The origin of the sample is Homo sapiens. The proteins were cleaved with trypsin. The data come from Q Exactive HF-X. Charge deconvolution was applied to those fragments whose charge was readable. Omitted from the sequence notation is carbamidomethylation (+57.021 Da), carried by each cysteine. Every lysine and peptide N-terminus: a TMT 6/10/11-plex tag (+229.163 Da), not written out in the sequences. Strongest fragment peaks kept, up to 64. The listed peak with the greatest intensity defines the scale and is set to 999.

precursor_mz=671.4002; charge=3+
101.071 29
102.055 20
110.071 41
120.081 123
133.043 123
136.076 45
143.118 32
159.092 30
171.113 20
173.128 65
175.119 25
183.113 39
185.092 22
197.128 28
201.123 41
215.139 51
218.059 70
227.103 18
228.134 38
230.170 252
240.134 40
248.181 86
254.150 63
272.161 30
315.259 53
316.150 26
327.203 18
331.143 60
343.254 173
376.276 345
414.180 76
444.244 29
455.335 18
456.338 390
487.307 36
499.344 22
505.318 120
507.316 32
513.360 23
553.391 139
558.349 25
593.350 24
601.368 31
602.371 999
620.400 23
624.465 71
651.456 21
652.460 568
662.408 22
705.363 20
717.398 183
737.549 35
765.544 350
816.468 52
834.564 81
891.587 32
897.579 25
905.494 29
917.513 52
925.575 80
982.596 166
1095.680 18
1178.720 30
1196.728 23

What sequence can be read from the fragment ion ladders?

The precursor, m/z 671.4002 with charge state 3+, has neutral mass 2011.179 Da.

From the C-terminus, the y series, with water plus one proton (19.018) as its origin:
y1 376.276: +357.258 = K(+229.16)
y2 505.318: +129.042 = E
y3 602.371: +97.053 = P
y4 717.398: +115.027 = D
y5 816.468: +99.070 = V
y6 917.513: +101.045 = T
MH+ - last y ion: 1094.67 = a gap, not read here

b series from the N-terminal end, starting value H+ (1.007):
b1 343.254: +342.247 = L/I with the terminal +229.16
b2 456.338: +113.084 = L/I
b3 553.391: +97.053 = P
b4 652.460: +99.069 = V
b5 765.544: +113.084 = L/I
b6 925.575: +160.031 = C(+57.02)
b7 982.596: +57.021 = G
b8 1095.680: +113.084 = L/I
b9 1196.728: +101.048 = T

ILPVLCGLTVDPEK, calculated mass 2011.179 Da, is the peptide that was matched. Note that the steps do not separate L from I.

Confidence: 99%
Annotation: 102.055 is immonium E | 133.043 is immonium C(cam) | 143.118 is internal GL-CO | 171.113 is internal GL | 173.128 is internal TV-CO | 183.113 is internal TV-H2O | 197.128 is internal PV | 201.123 is internal TV | 215.139 is internal LT | 218.059 is internal CG | 227.103 is internal PE | 230.170 is intact tag | 254.150 is internal GLT-H2O | 272.161 is internal GLT | 315.259 is a1 | 316.150 is internal TVD | 331.143 is internal LCG | 343.254 is b1 | 376.276 is y1 | 456.338 is b2 | 487.307 is y2-H2O | 505.318 is y2 | 553.391 is b3 | 602.371 is y3 | 624.465 is a4 | 652.460 is b4 | 717.398 is y4 | 737.549 is a5 | 765.544 is b5 | 816.468 is y5 | 897.579 is a6 | 917.513 is y6 | 925.575 is b6 | 982.596 is b7 | 1095.680 is b8 | 1178.720 is b9-H2O | 1196.728 is b9